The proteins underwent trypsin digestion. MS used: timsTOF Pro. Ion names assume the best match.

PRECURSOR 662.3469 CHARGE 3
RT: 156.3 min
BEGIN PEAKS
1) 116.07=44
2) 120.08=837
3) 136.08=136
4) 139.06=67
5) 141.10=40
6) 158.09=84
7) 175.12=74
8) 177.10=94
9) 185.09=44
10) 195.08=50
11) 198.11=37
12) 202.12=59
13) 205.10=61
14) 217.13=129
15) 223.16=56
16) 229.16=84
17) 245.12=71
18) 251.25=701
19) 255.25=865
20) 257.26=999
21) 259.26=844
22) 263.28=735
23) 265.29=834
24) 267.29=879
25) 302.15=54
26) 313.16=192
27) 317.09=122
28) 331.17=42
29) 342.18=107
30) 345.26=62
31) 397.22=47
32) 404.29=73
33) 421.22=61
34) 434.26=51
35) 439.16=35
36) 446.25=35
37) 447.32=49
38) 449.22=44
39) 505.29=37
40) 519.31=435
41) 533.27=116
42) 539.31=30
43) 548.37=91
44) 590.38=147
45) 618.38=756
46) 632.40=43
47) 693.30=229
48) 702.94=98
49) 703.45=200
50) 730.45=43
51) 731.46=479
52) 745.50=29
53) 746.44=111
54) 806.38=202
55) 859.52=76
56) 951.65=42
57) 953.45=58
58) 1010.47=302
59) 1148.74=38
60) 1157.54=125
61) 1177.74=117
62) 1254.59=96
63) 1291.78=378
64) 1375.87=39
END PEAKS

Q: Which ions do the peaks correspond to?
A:
  120.08 F immonium
  158.09 y1-NH3
  175.12 y1
  245.12 y2-NH3
  302.15 int PFG
  404.29 b1
  449.22 int PFGF
  519.31 b2
  533.27 y5
  590.38 a3
  618.38 b3
  693.30 y6
  731.46 b4
  806.38 y7
  953.45 y8
  1010.47 y9
  1157.54 y10
  1254.59 y11

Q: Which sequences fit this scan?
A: [TMTpro]-VDVIPFGFIC[Carbamidomethyl]SSPSR (0.90)

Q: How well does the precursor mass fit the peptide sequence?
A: The computed m/z is 662.3544; the error is therefore -11.3 ppm.